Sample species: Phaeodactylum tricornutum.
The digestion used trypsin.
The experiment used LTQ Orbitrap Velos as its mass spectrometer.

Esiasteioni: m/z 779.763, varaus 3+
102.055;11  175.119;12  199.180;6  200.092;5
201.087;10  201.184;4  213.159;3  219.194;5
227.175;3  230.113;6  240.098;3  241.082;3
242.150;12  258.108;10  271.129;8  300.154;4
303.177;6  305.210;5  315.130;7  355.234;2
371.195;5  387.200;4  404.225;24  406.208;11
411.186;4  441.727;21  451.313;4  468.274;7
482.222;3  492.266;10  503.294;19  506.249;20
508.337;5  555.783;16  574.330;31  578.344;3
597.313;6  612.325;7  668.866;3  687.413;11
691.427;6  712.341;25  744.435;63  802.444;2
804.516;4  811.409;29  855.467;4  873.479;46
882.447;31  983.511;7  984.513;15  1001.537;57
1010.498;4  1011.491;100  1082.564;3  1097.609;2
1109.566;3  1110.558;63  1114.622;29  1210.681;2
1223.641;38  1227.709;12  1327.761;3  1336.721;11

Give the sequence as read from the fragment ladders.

A precursor at m/z 779.763 with charge 3+ means a neutral mass of 2336.267 Da.

The y ions, taken from the C-terminus, build up from water plus a proton (19.018):
y1 175.119: +156.101 = R
y2 303.177: +128.058 = Q
y3 404.225: +101.048 = T
y4 503.294: +99.069 = V
y5 574.330: +71.036 = A
y6 687.413: +113.083 = L/I
y7 744.435: +57.022 = G
y8 873.479: +129.044 = E
y9 1001.537: +128.058 = Q
y10 1114.622: +113.085 = L/I
y11 1227.709: +113.087 = L/I
Going from the last y ion to the whole peptide (MH+): 1109.57 = a stretch that the mass alone does not identify

We read the b series from the N-terminus, starting from a proton (1.007):
b1 468.274: +467.267 = Y with the terminal +304.21
b2 597.313: +129.039 = E
b3 712.341: +115.028 = D
b4 811.409: +99.068 = V
b5 882.447: +71.038 = A
b6 1011.491: +129.044 = E
b7 1110.558: +99.067 = V
b8 1223.641: +113.083 = L/I
b9 1336.721: +113.080 = L/I

The matched peptide reads (itraq8)-YEDVAEVLIQEGLAVTQR and has a calculated mass of 2336.253 Da. The steps do not tell L from I, so the letters chosen there are not shown by the ladders.

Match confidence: 0.99
Explained peaks:
- 175.12: y1
- 303.18: y2
- 404.23: y3
- 503.29: y4
- 574.33: y5
- 687.41: y6
- 744.44: y7
- 873.48: y8
- 1001.54: y9
- 1114.62: y10
- 1227.71: y11
- 468.27: b1
- 597.31: b2
- 712.34: b3
- 811.41: b4
- 882.45: b5
- 1011.49: b6
- 1110.56: b7
- 1223.64: b8
- 1336.72: b9
- 387.20: y3-NH3
- 855.47: y8-H2O
- 983.51: y9-H2O
- 984.51: y9-NH3
- 492.27: y9-H2O^2+
- 1210.68: y11-NH3
- 1082.56: a7
- 199.18: int LI-CO
- 201.09: int AE
- 213.16: int VL
- 227.18: int LI
- 230.11: int TQ
- 240.10: int QE-H2O
- 242.15: int IQ
- 258.11: int QE
- 300.15: int VAE
- 315.13: int QEG
- 355.23: int LIQ
- 102.06: immonium E
- 305.21: intact tag